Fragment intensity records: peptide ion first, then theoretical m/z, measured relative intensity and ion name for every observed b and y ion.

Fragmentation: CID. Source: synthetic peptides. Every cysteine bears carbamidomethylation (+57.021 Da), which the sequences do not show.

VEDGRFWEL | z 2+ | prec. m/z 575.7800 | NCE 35
229.118 17 b2+
261.145 5 y2+
279.138 1 b5++
344.145 4 b3+
401.167 1 b4+
404.211 1 y6++
445.711 22 b7++
447.224 5 y3+
461.725 3 y7++
510.233 100 b8++
526.246 4 y8++
557.268 22 b5+
594.292 2 y4+
704.336 8 b6+
750.393 1 y5+
807.415 6 y6+
890.416 38 b7+
922.442 48 y7+
1019.458 17 b8+
1051.484 3 y8+

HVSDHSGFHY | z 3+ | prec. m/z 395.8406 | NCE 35
119.071 3 b2++
160.074 1 y2++
182.081 39 y1+
220.100 1 b4++
237.135 33 b2+
262.119 1 y4++
288.630 68 b5++
305.635 4 y5++
319.140 7 y2+
324.167 2 b3+
332.146 31 b6++
360.657 5 b7++
374.164 31 y6++
431.678 1 y7++
434.191 19 b8++
439.194 47 b4+
466.208 32 y3+
475.194 28 y8++
502.720 100 b9++
523.230 25 y4+
524.728 43 y9++
576.253 3 b5+
610.262 49 y5+
663.284 1 b6+
720.306 1 b7+
747.321 1 y6+
862.348 1 y7+
867.374 7 b8+
949.380 1 y8+

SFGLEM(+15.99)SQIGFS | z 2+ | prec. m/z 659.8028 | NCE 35
235.108 8 b2+
253.118 19 y2+
292.129 42 b3+
310.140 26 y3+
405.213 21 b4+
423.224 42 y4+
534.256 27 b5+
551.282 37 y5+
638.314 49 y6+
681.291 38 b6+
768.323 11 b7+
785.350 24 y7+
896.382 55 b8+
914.392 22 y8+
1009.466 100 b9+
1027.476 2 y9+
1066.487 61 b10+
1084.498 11 y10+
1213.556 10 b11+

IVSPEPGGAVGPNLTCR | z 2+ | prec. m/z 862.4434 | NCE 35
300.192 1 b3+
335.150 1 y2+
397.245 1 b4+
436.197 2 y3+
494.256 1 y9++
526.287 8 b5+
549.281 1 y4+
551.277 1 y11++
599.803 36 y12++
623.340 1 b6+
663.324 1 y5+
664.325 2 y13++
680.361 2 b7+
712.851 100 y14++
737.383 13 b8+
756.367 93 y15++
760.377 8 y6+
805.901 4 y16++
808.420 22 b9+
817.398 32 y7+
907.488 13 b10+
916.467 11 y8+
964.510 4 b11+
987.504 3 y9+
1044.526 3 y10+
1061.563 1 b12+
1101.547 2 y11+
1175.605 1 b13+
1198.600 35 y12+
1288.690 3 b14+
1327.642 1 y13+
1389.737 1 b15+
1424.695 4 y14+
1511.727 2 y15+
1549.768 1 b16+

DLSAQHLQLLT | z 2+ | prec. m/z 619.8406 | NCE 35
229.118 1 b2+
233.150 4 y2+
326.656 1 b6++
346.234 3 y3+
362.721 1 y6++
383.198 1 b7++
426.751 1 y7++
447.227 2 b8++
462.269 1 y8++
474.292 1 y4+
505.785 2 y9++
515.246 1 b5+
560.311 100 b10++
562.327 1 y10++
587.376 1 y5+
652.305 2 b6+
724.435 1 y6+
765.389 4 b7+
852.494 1 y7+
893.448 29 b8+
923.531 1 y8+
1006.532 35 b9+
1010.563 3 y9+
1119.616 4 b10+
1123.647 1 y10+

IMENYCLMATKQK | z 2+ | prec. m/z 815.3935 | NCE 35
245.132 5 b2+
275.171 8 y2+
374.174 7 b3+
403.266 13 y3+
488.217 9 b4+
490.257 11 y8++
504.314 31 y4+
575.351 41 y5+
628.810 18 y10++
651.281 28 b5+
678.311 5 b11++
693.331 100 y11++
706.392 40 y6+
742.341 17 b12++
758.852 52 y12++
819.476 5 y7+
924.395 15 b7+
979.506 65 y8+
1055.436 3 b8+
1126.473 15 b9+
1142.570 31 y9+
1227.521 7 b10+
1256.613 22 y10+
1355.616 1 b11+
1385.655 27 y11+
1483.674 17 b12+

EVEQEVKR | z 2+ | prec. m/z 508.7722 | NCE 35
175.119 40 y1+
229.118 20 b2+
303.214 20 y2+
330.195 23 y5++
358.161 15 b3+
394.717 71 y6++
402.282 59 y3+
444.251 79 y7++
531.325 47 y4+
615.262 10 b5+
659.383 64 y5+
714.330 35 b6+
788.426 100 y6+
842.425 15 b7+
887.495 27 y7+

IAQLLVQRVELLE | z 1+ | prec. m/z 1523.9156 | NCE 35
426.271 1 b4+
539.355 5 b5+
638.424 8 b6+
758.441 6 y6+
766.482 3 b7+
886.499 4 y7+
922.583 27 b8+
985.568 6 y8+
1021.652 11 b9+
1098.652 7 y9+
1150.694 95 b10+
1211.736 9 y10+
1263.778 37 b11+
1339.794 6 y11+
1376.862 100 b12+
1410.832 4 y12+

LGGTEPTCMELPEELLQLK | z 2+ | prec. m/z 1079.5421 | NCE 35
329.182 1 b4+
388.255 3 y3+
458.225 6 b5+
501.340 6 y4+
555.277 2 b6+
606.348 1 y10++
614.424 5 y5+
656.325 3 b7+
743.466 5 y6+
802.407 2 y13++
816.356 4 b8+
850.934 52 y14++
872.509 3 y7+
915.455 7 y15++
947.396 6 b9+
965.979 2 y16++
969.562 100 y8+
994.489 12 y17++
1082.646 3 y9+
1189.523 26 b11+
1211.688 24 y10+
1286.576 1 b12+
1342.729 19 y11+
1415.618 2 b13+
1502.759 11 y12+
1544.661 3 b14+
1603.807 3 y13+
1657.745 3 b15+
1700.860 49 y14+
1770.829 3 b16+
1829.902 2 y15+
1898.887 2 b17+